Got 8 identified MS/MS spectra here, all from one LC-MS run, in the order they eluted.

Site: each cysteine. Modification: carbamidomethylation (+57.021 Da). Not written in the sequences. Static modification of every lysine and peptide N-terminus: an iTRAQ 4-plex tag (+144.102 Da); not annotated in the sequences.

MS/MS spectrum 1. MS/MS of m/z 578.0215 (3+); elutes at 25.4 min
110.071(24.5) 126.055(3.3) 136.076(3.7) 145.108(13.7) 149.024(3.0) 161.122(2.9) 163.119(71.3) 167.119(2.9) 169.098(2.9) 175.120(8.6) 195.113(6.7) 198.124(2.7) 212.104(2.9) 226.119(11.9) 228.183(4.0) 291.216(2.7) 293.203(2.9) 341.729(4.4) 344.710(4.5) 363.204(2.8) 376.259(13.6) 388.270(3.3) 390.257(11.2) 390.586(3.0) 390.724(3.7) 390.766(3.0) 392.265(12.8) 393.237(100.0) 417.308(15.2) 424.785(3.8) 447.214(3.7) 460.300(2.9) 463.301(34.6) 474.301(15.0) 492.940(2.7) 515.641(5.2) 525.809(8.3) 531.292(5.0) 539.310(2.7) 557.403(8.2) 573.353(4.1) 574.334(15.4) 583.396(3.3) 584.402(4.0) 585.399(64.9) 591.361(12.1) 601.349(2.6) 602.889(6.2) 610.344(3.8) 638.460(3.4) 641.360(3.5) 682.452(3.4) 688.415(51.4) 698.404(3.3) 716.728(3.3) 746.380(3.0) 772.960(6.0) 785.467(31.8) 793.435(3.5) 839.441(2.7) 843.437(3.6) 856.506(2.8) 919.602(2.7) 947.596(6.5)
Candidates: {"KPAPPPAPPQATK": 0.99}
Ions assigned:
110.071(24.5) [?] 126.055(3.3) [?] 136.076(3.7) [?] 145.108(13.7) [whole tag] 149.024(3.0) [?] 161.122(2.9) [?] 163.119(71.3) [?] 167.119(2.9) [internal-PP-CO] 169.098(2.9) [internal-PA] 175.120(8.6) [?] 195.113(6.7) [internal-PP] 198.124(2.7) [internal-PQ-CO] 212.104(2.9) [?] 226.119(11.9) [internal-PQ] 228.183(4.0) [?] 291.216(2.7) [y1] 293.203(2.9) [b3²⁺] 341.729(4.4) [b4²⁺] 344.710(4.5) [y5²⁺] 363.204(2.8) [internal-PAPP] 376.259(13.6) [?] 388.270(3.3) [?] 390.257(11.2) [b5²⁺] 390.586(3.0) [?] 390.724(3.7) [?] 390.766(3.0) [?] 392.265(12.8) [y2] 393.237(100.0) [y6²⁺] 417.308(15.2) [b1] 424.785(3.8) [?] 447.214(3.7) [?] 460.300(2.9) [?] 463.301(34.6) [y3] 474.301(15.0) [b7²⁺] 492.940(2.7) [?] 515.641(5.2) [?] 525.809(8.3) [y9²⁺] 531.292(5.0) [internal-PAPPPA] 539.310(2.7) [?] 557.403(8.2) [a3] 573.353(4.1) [y4-H2O] 574.334(15.4) [y10²⁺] 583.396(3.3) [?] 584.402(4.0) [?] 585.399(64.9) [b3] 591.361(12.1) [y4] 601.349(2.6) [?] 602.889(6.2) [?] 610.344(3.8) [?] 638.460(3.4) [?] 641.360(3.5) [?] 682.452(3.4) [b4] 688.415(51.4) [y5] 698.404(3.3) [?] 716.728(3.3) [?] 746.380(3.0) [?] 772.960(6.0) [?] 785.467(31.8) [y6] 793.435(3.5) [?] 839.441(2.7) [?] 843.437(3.6) [?] 856.506(2.8) [y7] 919.602(2.7) [a7] 947.596(6.5) [b7]

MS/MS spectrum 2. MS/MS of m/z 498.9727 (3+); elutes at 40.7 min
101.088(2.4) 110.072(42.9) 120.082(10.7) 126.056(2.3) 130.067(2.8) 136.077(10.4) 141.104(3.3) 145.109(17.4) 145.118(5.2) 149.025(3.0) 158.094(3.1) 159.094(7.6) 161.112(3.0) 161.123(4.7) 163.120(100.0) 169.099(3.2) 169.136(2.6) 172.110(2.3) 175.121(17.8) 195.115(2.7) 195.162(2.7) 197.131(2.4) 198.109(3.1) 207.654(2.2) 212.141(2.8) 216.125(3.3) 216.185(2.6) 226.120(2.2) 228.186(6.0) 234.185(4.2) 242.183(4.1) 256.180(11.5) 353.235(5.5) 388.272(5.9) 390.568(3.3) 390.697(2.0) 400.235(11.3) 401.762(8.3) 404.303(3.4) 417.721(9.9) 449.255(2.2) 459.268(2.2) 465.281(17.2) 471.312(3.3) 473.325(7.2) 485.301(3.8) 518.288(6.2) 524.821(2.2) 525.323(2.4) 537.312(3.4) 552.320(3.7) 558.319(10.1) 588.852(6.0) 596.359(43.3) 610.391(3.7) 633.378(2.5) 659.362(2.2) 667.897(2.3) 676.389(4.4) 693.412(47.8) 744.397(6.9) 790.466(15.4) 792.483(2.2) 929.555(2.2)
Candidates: {"RIPPPPPPVPAGR": 0.99}
Ions assigned:
101.088(2.4) [?] 110.072(42.9) [?] 120.082(10.7) [?] 126.056(2.3) [?] 130.067(2.8) [?] 136.077(10.4) [?] 141.104(3.3) [?] 145.109(17.4) [?] 145.118(5.2) [?] 149.025(3.0) [?] 158.094(3.1) [y1-NH3] 159.094(7.6) [?] 161.112(3.0) [?] 161.123(4.7) [?] 163.120(100.0) [?] 169.099(3.2) [?] 169.136(2.6) [?] 172.110(2.3) [?] 175.121(17.8) [y1] 195.115(2.7) [?] 195.162(2.7) [?] 197.131(2.4) [?] 198.109(3.1) [?] 207.654(2.2) [b2²⁺] 212.141(2.8) [?] 216.125(3.3) [?] 216.185(2.6) [?] 226.120(2.2) [internal-PAG] 228.186(6.0) [?] 234.185(4.2) [?] 242.183(4.1) [?] 256.180(11.5) [b3²⁺] 353.235(5.5) [b5²⁺] 388.272(5.9) [?] 390.568(3.3) [?] 390.697(2.0) [?] 400.235(11.3) [y4] 401.762(8.3) [b6²⁺] 404.303(3.4) [?] 417.721(9.9) [?] 449.255(2.2) [?] 459.268(2.2) [?] 465.281(17.2) [?] 471.312(3.3) [?] 473.325(7.2) [?] 485.301(3.8) [?] 518.288(6.2) [?] 524.821(2.2) [?] 525.323(2.4) [?] 537.312(3.4) [?] 552.320(3.7) [?] 558.319(10.1) [?] 588.852(6.0) [?] 596.359(43.3) [y6] 610.391(3.7) [?] 633.378(2.5) [?] 659.362(2.2) [?] 667.897(2.3) [?] 676.389(4.4) [y7-NH3] 693.412(47.8) [y7] 744.397(6.9) [?] 790.466(15.4) [y8] 792.483(2.2) [?] 929.555(2.2) [?]

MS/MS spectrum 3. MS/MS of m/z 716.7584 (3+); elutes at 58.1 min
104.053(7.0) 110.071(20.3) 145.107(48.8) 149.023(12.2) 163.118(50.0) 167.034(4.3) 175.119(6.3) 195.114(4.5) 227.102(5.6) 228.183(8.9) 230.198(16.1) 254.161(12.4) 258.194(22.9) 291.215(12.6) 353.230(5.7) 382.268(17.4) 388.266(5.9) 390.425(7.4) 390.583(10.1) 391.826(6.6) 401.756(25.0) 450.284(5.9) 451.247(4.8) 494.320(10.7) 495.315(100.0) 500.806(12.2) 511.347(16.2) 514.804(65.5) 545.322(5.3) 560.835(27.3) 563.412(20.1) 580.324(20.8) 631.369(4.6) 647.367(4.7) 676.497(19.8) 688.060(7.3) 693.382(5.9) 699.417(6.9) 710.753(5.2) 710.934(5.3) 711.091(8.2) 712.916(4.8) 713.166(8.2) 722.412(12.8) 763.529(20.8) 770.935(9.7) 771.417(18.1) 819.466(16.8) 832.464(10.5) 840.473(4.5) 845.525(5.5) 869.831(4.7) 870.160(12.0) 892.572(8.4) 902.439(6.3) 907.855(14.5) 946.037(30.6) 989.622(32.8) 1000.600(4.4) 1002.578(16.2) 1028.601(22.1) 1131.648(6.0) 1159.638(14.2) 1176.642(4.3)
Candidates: {"LPRPPPPEMPESLKK": 0.99}
Ions assigned:
104.053(7.0) [Imm-M] 110.071(20.3) [?] 145.107(48.8) [whole tag] 149.023(12.2) [?] 163.118(50.0) [?] 167.034(4.3) [?] 175.119(6.3) [?] 195.114(4.5) [internal-PP] 227.102(5.6) [internal-PE] 228.183(8.9) [?] 230.198(16.1) [a1] 254.161(12.4) [internal-PR] 258.194(22.9) [b1] 291.215(12.6) [y1] 353.230(5.7) [b5²⁺] 382.268(17.4) [y4²⁺] 388.266(5.9) [?] 390.425(7.4) [?] 390.583(10.1) [?] 391.826(6.6) [?] 401.756(25.0) [b6²⁺] 450.284(5.9) [b7²⁺] 451.247(4.8) [?] 494.320(10.7) [b3-NH3] 495.315(100.0) [y6²⁺] 500.806(12.2) [?] 511.347(16.2) [b3] 514.804(65.5) [b8²⁺] 545.322(5.3) [internal-PRPPP] 560.835(27.3) [y7²⁺] 563.412(20.1) [y2] 580.324(20.8) [b9²⁺] 631.369(4.6) [?] 647.367(4.7) [?] 676.497(19.8) [y3] 688.060(7.3) [?] 693.382(5.9) [?] 699.417(6.9) [internal-PESLK] 710.753(5.2) [precursor-H2O³⁺] 710.934(5.3) [?] 711.091(8.2) [precursor-H2O³⁺ isotope] 712.916(4.8) [?] 713.166(8.2) [?] 722.412(12.8) [y10²⁺] 763.529(20.8) [y4] 770.935(9.7) [y11²⁺] 771.417(18.1) [?] 819.466(16.8) [y12²⁺] 832.464(10.5) [?] 840.473(4.5) [?] 845.525(5.5) [?] 869.831(4.7) [?] 870.160(12.0) [?] 892.572(8.4) [y5] 902.439(6.3) [?] 907.855(14.5) [?] 946.037(30.6) [y14²⁺] 989.622(32.8) [y6] 1000.600(4.4) [a8] 1002.578(16.2) [?] 1028.601(22.1) [b8] 1131.648(6.0) [a9] 1159.638(14.2) [b9] 1176.642(4.3) [?]

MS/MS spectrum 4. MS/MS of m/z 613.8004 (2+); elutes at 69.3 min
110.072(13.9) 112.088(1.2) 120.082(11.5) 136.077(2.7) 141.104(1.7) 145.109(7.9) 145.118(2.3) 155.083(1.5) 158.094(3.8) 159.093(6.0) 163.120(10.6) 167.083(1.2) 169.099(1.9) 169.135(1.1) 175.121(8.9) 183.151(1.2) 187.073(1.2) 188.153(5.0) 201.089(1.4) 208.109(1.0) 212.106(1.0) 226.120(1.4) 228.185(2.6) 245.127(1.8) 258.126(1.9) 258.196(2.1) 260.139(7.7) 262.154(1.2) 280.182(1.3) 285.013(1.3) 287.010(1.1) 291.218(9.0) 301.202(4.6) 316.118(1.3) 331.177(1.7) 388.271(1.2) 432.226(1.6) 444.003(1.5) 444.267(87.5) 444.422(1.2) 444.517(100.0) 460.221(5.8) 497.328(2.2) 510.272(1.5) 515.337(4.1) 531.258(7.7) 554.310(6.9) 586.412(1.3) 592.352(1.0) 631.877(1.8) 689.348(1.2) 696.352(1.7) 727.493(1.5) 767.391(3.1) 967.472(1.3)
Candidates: {"DAEAWFTSR": 0.99}
Ions assigned:
110.072(13.9) [?] 112.088(1.2) [Imm-R-NH3] 120.082(11.5) [Imm-F] 136.077(2.7) [?] 141.104(1.7) [?] 145.109(7.9) [?] 145.118(2.3) [?] 155.083(1.5) [?] 158.094(3.8) [y1-NH3] 159.093(6.0) [Imm-W] 163.120(10.6) [?] 167.083(1.2) [?] 169.099(1.9) [?] 169.135(1.1) [?] 175.121(8.9) [y1] 183.151(1.2) [?] 187.073(1.2) [?] 188.153(5.0) [?] 201.089(1.4) [?] 208.109(1.0) [?] 212.106(1.0) [?] 226.120(1.4) [?] 228.185(2.6) [?] 245.127(1.8) [y2-NH3] 258.126(1.9) [?] 258.196(2.1) [?] 260.139(7.7) [b1] 262.154(1.2) [y2] 280.182(1.3) [?] 285.013(1.3) [?] 287.010(1.1) [?] 291.218(9.0) [?] 301.202(4.6) [?] 316.118(1.3) [?] 331.177(1.7) [b2] 388.271(1.2) [?] 432.226(1.6) [a3] 444.003(1.5) [?] 444.267(87.5) [?] 444.422(1.2) [?] 444.517(100.0) [?] 460.221(5.8) [b3] 497.328(2.2) [?] 510.272(1.5) [y4] 515.337(4.1) [?] 531.258(7.7) [b4] 554.310(6.9) [?] 586.412(1.3) [?] 592.352(1.0) [?] 631.877(1.8) [?] 689.348(1.2) [?] 696.352(1.7) [y5] 727.493(1.5) [?] 767.391(3.1) [y6] 967.472(1.3) [y8]

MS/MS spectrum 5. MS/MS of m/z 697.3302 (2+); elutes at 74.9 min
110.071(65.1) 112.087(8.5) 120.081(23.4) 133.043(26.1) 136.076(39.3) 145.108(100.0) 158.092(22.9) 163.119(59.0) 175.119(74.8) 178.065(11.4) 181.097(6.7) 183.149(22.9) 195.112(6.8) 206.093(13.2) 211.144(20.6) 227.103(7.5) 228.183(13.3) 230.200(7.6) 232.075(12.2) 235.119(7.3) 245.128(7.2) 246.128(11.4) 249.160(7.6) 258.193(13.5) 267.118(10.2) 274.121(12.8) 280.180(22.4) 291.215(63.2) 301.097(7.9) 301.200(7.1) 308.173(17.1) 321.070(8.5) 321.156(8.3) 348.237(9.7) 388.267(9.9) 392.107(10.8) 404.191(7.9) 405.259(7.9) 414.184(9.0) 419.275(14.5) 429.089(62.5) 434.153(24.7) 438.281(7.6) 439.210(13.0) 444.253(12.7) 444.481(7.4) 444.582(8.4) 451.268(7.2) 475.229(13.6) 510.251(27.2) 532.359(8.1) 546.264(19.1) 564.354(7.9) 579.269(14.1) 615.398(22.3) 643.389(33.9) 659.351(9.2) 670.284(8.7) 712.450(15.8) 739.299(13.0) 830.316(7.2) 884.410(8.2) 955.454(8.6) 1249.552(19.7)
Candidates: {"YMACCLLYR": 0.99}
Ions assigned:
110.071(65.1) [?] 112.087(8.5) [Imm-R-NH3] 120.081(23.4) [?] 133.043(26.1) [Imm-C(cam)] 136.076(39.3) [Imm-Y] 145.108(100.0) [?] 158.092(22.9) [y1-NH3] 163.119(59.0) [?] 175.119(74.8) [y1] 178.065(11.4) [?] 181.097(6.7) [?] 183.149(22.9) [?] 195.112(6.8) [?] 206.093(13.2) [?] 211.144(20.6) [?] 227.103(7.5) [?] 228.183(13.3) [?] 230.200(7.6) [?] 232.075(12.2) [?] 235.119(7.3) [?] 245.128(7.2) [?] 246.128(11.4) [?] 249.160(7.6) [?] 258.193(13.5) [?] 267.118(10.2) [?] 274.121(12.8) [?] 280.180(22.4) [a1] 291.215(63.2) [?] 301.097(7.9) [?] 301.200(7.1) [?] 308.173(17.1) [b1] 321.070(8.5) [?] 321.156(8.3) [y2-NH3] 348.237(9.7) [?] 388.267(9.9) [?] 392.107(10.8) [internal-ACC] 404.191(7.9) [?] 405.259(7.9) [?] 414.184(9.0) [?] 419.275(14.5) [?] 429.089(62.5) [?] 434.153(24.7) [internal-CCL] 438.281(7.6) [?] 439.210(13.0) [b2] 444.253(12.7) [?] 444.481(7.4) [?] 444.582(8.4) [?] 451.268(7.2) [y3] 475.229(13.6) [?] 510.251(27.2) [b3] 532.359(8.1) [?] 546.264(19.1) [?] 564.354(7.9) [y4] 579.269(14.1) [?] 615.398(22.3) [?] 643.389(33.9) [?] 659.351(9.2) [?] 670.284(8.7) [b4] 712.450(15.8) [?] 739.299(13.0) [?] 830.316(7.2) [b5] 884.410(8.2) [y6] 955.454(8.6) [y7] 1249.552(19.7) [?]

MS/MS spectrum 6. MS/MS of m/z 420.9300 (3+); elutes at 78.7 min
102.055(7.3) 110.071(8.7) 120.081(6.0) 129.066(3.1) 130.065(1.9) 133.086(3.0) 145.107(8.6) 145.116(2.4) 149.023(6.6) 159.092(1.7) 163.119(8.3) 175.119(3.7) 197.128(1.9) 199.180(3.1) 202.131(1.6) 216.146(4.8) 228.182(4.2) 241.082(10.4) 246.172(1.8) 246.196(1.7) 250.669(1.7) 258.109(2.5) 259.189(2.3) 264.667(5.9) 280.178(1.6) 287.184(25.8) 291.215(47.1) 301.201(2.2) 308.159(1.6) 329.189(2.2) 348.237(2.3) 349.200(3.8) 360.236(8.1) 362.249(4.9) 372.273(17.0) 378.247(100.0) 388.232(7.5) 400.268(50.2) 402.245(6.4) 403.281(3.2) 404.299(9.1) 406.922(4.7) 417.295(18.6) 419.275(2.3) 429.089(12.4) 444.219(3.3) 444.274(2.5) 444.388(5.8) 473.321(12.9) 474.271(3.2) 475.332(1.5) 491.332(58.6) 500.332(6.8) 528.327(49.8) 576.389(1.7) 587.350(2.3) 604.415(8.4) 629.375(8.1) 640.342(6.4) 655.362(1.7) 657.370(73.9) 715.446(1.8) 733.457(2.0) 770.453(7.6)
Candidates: {"AALQELLSK": 0.99}
Ions assigned:
102.055(7.3) [Imm-E] 110.071(8.7) [?] 120.081(6.0) [?] 129.066(3.1) [?] 130.065(1.9) [?] 133.086(3.0) [?] 145.107(8.6) [?] 145.116(2.4) [?] 149.023(6.6) [?] 159.092(1.7) [?] 163.119(8.3) [?] 175.119(3.7) [?] 197.128(1.9) [?] 199.180(3.1) [?] 202.131(1.6) [?] 216.146(4.8) [b1] 228.182(4.2) [?] 241.082(10.4) [?] 246.172(1.8) [y3²⁺] 246.196(1.7) [?] 250.669(1.7) [?] 258.109(2.5) [internal-QE] 259.189(2.3) [a2] 264.667(5.9) [?] 280.178(1.6) [?] 287.184(25.8) [b2] 291.215(47.1) [y1] 301.201(2.2) [?] 308.159(1.6) [?] 329.189(2.2) [?] 348.237(2.3) [?] 349.200(3.8) [?] 360.236(8.1) [y2-H2O] 362.249(4.9) [?] 372.273(17.0) [a3] 378.247(100.0) [y2] 388.232(7.5) [?] 400.268(50.2) [b3] 402.245(6.4) [?] 403.281(3.2) [?] 404.299(9.1) [?] 406.922(4.7) [?] 417.295(18.6) [?] 419.275(2.3) [?] 429.089(12.4) [?] 444.219(3.3) [?] 444.274(2.5) [?] 444.388(5.8) [?] 473.321(12.9) [y3-H2O] 474.271(3.2) [?] 475.332(1.5) [?] 491.332(58.6) [y3] 500.332(6.8) [a4] 528.327(49.8) [b4] 576.389(1.7) [?] 587.350(2.3) [?] 604.415(8.4) [y4] 629.375(8.1) [a5] 640.342(6.4) [b5-NH3] 655.362(1.7) [?] 657.370(73.9) [b5] 715.446(1.8) [y5-H2O] 733.457(2.0) [y5] 770.453(7.6) [b6]

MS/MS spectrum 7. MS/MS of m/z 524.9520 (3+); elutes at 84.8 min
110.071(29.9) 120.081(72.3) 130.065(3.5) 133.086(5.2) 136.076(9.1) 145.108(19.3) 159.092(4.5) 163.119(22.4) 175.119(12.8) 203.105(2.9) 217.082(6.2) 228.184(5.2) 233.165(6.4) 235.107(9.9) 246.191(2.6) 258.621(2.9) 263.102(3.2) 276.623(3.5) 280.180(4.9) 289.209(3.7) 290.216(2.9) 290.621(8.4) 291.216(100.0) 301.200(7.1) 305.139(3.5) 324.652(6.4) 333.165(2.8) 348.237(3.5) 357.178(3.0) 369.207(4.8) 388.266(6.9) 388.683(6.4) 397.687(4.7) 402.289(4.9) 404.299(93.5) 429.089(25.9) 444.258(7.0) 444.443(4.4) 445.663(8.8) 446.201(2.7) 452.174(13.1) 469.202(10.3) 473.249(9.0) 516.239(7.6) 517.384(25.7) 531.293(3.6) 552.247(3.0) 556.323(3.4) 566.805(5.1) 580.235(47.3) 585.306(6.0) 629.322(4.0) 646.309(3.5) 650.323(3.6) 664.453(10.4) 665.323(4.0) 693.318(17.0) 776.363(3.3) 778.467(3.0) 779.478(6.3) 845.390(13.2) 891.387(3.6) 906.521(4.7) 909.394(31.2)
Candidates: {"CM[Oxidation]QLTDFILK": 0.99}
Ions assigned:
110.071(29.9) [?] 120.081(72.3) [Imm-F] 130.065(3.5) [?] 133.086(5.2) [?] 136.076(9.1) [?] 145.108(19.3) [whole tag] 159.092(4.5) [?] 163.119(22.4) [?] 175.119(12.8) [?] 203.105(2.9) [?] 217.082(6.2) [internal-TD] 228.184(5.2) [?] 233.165(6.4) [?] 235.107(9.9) [internal-DF-CO] 246.191(2.6) [?] 258.621(2.9) [?] 263.102(3.2) [internal-DF] 276.623(3.5) [?] 280.180(4.9) [?] 289.209(3.7) [?] 290.216(2.9) [?] 290.621(8.4) [?] 291.216(100.0) [y1] 301.200(7.1) [?] 305.139(3.5) [b1] 324.652(6.4) [?] 333.165(2.8) [?] 348.237(3.5) [?] 357.178(3.0) [?] 369.207(4.8) [?] 388.266(6.9) [?] 388.683(6.4) [?] 397.687(4.7) [?] 402.289(4.9) [?] 404.299(93.5) [y2] 429.089(25.9) [?] 444.258(7.0) [?] 444.443(4.4) [?] 445.663(8.8) [?] 446.201(2.7) [?] 452.174(13.1) [b2] 469.202(10.3) [?] 473.249(9.0) [?] 516.239(7.6) [b3-CH4SO] 517.384(25.7) [y3] 531.293(3.6) [?] 552.247(3.0) [?] 556.323(3.4) [?] 566.805(5.1) [?] 580.235(47.3) [b3] 585.306(6.0) [?] 629.322(4.0) [b4-CH4SO] 646.309(3.5) [?] 650.323(3.6) [?] 664.453(10.4) [y4] 665.323(4.0) [a4] 693.318(17.0) [b4] 776.363(3.3) [b5-H2O] 778.467(3.0) [?] 779.478(6.3) [y5] 845.390(13.2) [b6-CH4SO] 891.387(3.6) [b6-H2O] 906.521(4.7) [?] 909.394(31.2) [b6]

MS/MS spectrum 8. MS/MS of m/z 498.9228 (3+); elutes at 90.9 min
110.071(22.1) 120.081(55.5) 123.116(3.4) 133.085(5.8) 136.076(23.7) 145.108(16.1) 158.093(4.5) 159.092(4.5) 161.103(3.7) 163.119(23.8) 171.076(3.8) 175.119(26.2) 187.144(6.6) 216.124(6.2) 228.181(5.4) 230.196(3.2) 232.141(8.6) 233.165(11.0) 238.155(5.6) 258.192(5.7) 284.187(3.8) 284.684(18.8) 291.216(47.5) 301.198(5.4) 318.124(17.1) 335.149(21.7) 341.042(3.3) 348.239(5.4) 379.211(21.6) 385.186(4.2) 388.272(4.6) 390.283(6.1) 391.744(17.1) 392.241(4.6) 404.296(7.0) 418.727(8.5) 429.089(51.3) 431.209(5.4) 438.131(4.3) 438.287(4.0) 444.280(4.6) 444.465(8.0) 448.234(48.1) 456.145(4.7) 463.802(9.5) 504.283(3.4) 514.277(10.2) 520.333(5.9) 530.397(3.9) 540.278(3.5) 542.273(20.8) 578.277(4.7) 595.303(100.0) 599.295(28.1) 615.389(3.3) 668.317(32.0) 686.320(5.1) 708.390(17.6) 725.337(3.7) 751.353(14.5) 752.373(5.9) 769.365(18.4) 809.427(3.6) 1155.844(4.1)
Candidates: {"SFYGSTLFLCR": 0.99}
Ions assigned:
110.071(22.1) [?] 120.081(55.5) [Imm-F] 123.116(3.4) [?] 133.085(5.8) [?] 136.076(23.7) [Imm-Y] 145.108(16.1) [whole tag] 158.093(4.5) [y1-NH3] 159.092(4.5) [?] 161.103(3.7) [?] 163.119(23.8) [?] 171.076(3.8) [?] 175.119(26.2) [y1] 187.144(6.6) [?] 216.124(6.2) [?] 228.181(5.4) [?] 230.196(3.2) [?] 232.141(8.6) [b1] 233.165(11.0) [?] 238.155(5.6) [?] 258.192(5.7) [?] 284.187(3.8) [?] 284.684(18.8) [?] 291.216(47.5) [?] 301.198(5.4) [?] 318.124(17.1) [y2-NH3] 335.149(21.7) [y2] 341.042(3.3) [?] 348.239(5.4) [?] 379.211(21.6) [b2] 385.186(4.2) [?] 388.272(4.6) [?] 390.283(6.1) [?] 391.744(17.1) [?] 392.241(4.6) [?] 404.296(7.0) [?] 418.727(8.5) [?] 429.089(51.3) [?] 431.209(5.4) [y3-NH3] 438.131(4.3) [?] 438.287(4.0) [?] 444.280(4.6) [?] 444.465(8.0) [?] 448.234(48.1) [y3] 456.145(4.7) [?] 463.802(9.5) [?] 504.283(3.4) [?] 514.277(10.2) [a3] 520.333(5.9) [?] 530.397(3.9) [?] 540.278(3.5) [?] 542.273(20.8) [b3] 578.277(4.7) [y4-NH3] 595.303(100.0) [y4] 599.295(28.1) [b4] 615.389(3.3) [?] 668.317(32.0) [b5-H2O] 686.320(5.1) [b5] 708.390(17.6) [y5] 725.337(3.7) [?] 751.353(14.5) [?] 752.373(5.9) [?] 769.365(18.4) [b6-H2O] 809.427(3.6) [y6] 1155.844(4.1) [?]

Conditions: Source organism: Homo sapiens. Conditions of this sample: strain: HCT116; material: cells; health: colorectal cancer; itraq mix: metastatic clone (116, 117) vs non-metastatic parent clone (114, 115). The sample was digested using trypsin. MS instrument: LTQ Orbitrap Velos.